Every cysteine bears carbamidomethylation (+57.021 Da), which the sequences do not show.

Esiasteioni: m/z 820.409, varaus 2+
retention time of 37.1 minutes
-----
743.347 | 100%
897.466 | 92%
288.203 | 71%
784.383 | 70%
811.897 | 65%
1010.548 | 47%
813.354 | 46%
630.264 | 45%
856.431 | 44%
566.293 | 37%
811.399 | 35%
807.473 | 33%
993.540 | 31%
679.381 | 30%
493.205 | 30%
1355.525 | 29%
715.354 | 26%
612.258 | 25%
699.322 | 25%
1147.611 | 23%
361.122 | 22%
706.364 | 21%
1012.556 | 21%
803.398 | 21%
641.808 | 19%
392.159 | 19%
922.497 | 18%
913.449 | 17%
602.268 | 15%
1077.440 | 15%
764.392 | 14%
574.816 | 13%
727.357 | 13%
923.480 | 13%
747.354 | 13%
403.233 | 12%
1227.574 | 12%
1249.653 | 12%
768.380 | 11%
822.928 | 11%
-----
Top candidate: NNYTHILGGSSTFTK, probability 99%
Monoisotopic mass: 1638.8002 Da | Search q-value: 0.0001 | Observed mass: 1638.803 Da
Ions assigned:
392.159	b3
493.205	b4
602.268	a5
612.258	b5-H2O
630.264	b5
706.364	y13^2+
715.354	a6
727.357	y7
743.347	b6
747.354	b14^2+
784.383	y8
811.399	precursor-H2O^2+
811.897	precursor-NH3^2+
856.431	b7
897.466	y9
913.449	b8
1010.548	y10
1147.611	y11
1227.574	b12-H2O

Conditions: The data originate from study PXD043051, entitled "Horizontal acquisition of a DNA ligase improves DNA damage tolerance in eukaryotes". organism=Adineta vaga. Experimental condition: material: whole animal soluble protein extract. Digestion protease: trypsin. Instrument of acquisition: timsTOF Pro.